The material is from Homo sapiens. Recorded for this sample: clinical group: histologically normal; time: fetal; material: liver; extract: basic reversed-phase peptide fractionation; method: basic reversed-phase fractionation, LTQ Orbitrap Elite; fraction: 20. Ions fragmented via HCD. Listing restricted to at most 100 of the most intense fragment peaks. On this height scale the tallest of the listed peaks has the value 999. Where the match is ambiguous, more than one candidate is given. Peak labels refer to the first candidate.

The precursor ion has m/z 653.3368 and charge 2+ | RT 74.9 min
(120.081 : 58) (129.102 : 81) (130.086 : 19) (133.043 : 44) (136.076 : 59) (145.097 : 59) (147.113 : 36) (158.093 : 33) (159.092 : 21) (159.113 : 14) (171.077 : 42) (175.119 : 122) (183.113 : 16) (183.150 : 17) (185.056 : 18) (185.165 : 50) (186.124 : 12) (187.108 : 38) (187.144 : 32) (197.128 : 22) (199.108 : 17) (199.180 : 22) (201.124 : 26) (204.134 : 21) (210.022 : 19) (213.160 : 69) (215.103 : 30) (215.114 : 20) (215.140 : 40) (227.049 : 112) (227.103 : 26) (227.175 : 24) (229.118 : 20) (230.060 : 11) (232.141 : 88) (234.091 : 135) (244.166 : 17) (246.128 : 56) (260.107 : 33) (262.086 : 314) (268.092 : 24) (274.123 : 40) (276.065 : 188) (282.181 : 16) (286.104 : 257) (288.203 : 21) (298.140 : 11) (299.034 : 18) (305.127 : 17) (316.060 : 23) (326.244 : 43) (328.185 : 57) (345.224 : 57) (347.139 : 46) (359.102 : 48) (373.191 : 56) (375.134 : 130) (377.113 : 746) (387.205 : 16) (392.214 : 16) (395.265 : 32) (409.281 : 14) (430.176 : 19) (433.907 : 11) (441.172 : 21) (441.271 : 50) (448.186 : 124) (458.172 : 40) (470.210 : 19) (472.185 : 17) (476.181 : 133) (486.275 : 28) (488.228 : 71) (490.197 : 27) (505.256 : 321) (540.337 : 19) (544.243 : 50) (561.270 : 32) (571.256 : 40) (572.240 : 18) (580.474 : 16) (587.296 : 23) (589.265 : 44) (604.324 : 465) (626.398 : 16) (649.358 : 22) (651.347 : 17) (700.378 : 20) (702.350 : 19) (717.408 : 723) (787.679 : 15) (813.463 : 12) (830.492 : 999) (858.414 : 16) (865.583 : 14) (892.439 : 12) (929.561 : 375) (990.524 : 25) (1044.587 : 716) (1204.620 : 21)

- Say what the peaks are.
  175.119 [y1 +R], 232.141 [y2 +G], 345.224 [y3 +I], 505.256 [y4 +C[Carbamidomethyl]], 604.324 [y5 +V], 717.408 [y6 +L], 830.492 [y7 +L], 929.561 [y8 +V], 1044.587 [y9 +D], 1204.620 [y10 +C[Carbamidomethyl]], 262.086 [b2 +TC[Carbamidomethyl]], 377.113 [b3 +D], 476.181 [b4 +V], 589.265 [b5 +L], 702.350 [b6 +L], 158.093 [y1-NH3], 215.114 [y2-NH3], 488.228 [y4-NH3], 587.296 [y5-NH3], 700.378 [y6-NH3], 813.463 [y7-NH3], 359.102 [b3-H2O], 458.172 [b4-H2O], 571.256 [b5-H2O], 234.091 [a2], 448.186 [a4], 561.270 [a5], 185.165 [int. VL-CO], 187.108 [int. DV-CO], 199.180 [int. LL-CO], 213.160 [int. VL], 215.103 [int. DV], 227.175 [int. LL], 246.128 [int. C[Carbamidomethyl]I-CO], 260.107 [int. VC[Carbamidomethyl]], 274.123 [int. C[Carbamidomethyl]I], 276.065 [int. C[Carbamidomethyl]D], 326.244 [int. VLL], 328.185 [int. DVL], 373.191 [int. LVC[Carbamidomethyl]], 375.134 [int. C[Carbamidomethyl]DV], 441.271 [int. DVLL], 486.275 [int. LLVC[Carbamidomethyl]], 133.043 [immonium C(cam)]

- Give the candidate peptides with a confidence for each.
  TC[Carbamidomethyl]DVLLVC[Carbamidomethyl]IGR
Match confidence: firm

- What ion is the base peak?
  That peak, m/z 830.492, is y7: the last 7 residues (LLVCIGR), charge 1+.

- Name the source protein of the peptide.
  Dihydrolipoyl dehydrogenase, mitochondrial (DLD, P09622), residues 305 to 315.

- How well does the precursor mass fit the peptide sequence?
  Against the calculated m/z of 653.3363, the error is +0.7 ppm.

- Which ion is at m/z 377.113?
  Peak at m/z 377.113, assigned b3: the first 3 residues (TCD), charge 1+.